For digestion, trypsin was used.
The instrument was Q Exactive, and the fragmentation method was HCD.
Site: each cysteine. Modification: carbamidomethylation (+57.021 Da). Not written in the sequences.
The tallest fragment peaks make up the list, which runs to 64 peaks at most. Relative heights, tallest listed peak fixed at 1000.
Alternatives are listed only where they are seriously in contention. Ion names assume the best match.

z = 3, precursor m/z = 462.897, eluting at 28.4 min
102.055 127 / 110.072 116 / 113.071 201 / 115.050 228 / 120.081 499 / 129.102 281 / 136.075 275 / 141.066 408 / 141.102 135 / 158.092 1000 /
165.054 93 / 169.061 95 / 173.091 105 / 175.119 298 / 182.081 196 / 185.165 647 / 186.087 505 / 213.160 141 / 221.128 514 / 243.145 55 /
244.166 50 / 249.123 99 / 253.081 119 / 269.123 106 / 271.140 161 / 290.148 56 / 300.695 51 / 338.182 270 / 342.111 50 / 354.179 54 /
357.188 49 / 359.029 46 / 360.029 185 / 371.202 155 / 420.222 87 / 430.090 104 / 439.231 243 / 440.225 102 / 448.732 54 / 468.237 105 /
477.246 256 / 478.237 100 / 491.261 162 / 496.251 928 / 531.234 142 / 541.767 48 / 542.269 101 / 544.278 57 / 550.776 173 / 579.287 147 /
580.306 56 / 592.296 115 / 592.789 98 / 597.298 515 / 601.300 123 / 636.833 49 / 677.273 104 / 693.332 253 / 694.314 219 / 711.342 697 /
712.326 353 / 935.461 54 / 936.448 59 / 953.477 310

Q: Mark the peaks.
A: 175.12 [y1 +R]; 338.18 [y2 +Y]; 439.23 [y3 +T]; 496.25 [y4 +G]; 597.30 [y5 +T]; 711.34 [y6 +N]; 953.48 [y7 +K[GG]]; 477.25 [y7 2+]; 550.78 [y8 2+ +F]; 601.30 [y9 2+ +T]; 186.09 [b2 +NA]; 478.24 [y4-H2O]; 579.29 [y5-H2O]; 290.15 [y5-H2O 2+]; 693.33 [y6-H2O]; 694.31 [y6-NH3]; 935.46 [y7-H2O]; 936.45 [y7-NH3]; 468.24 [y7-H2O 2+]; 541.77 [y8-H2O 2+]; 542.27 [y8-NH3 2+]; 592.30 [y9-H2O 2+]; 592.79 [y9-NH3 2+]; 169.06 [b2-NH3]; 269.12 [b3-H2O]; 158.09 [a2]; 173.09 [int. AT]; 221.13 [int. TF-CO]; 249.12 [int. TF]; 357.19 [int. K[GG]N]; 491.26 [int. TFK[GG]]; 120.08 [Imm-F]; 136.08 [Imm-Y]

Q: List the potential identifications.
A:
- NATFK[GG]NTGTYR, 99%

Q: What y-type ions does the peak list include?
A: y1, y2, y3, y4, y5, y6, y7, y8 and y9.

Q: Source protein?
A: Macrophage colony-stimulating factor 1 receptor (Csf1r, P09581), residues 73 to 83.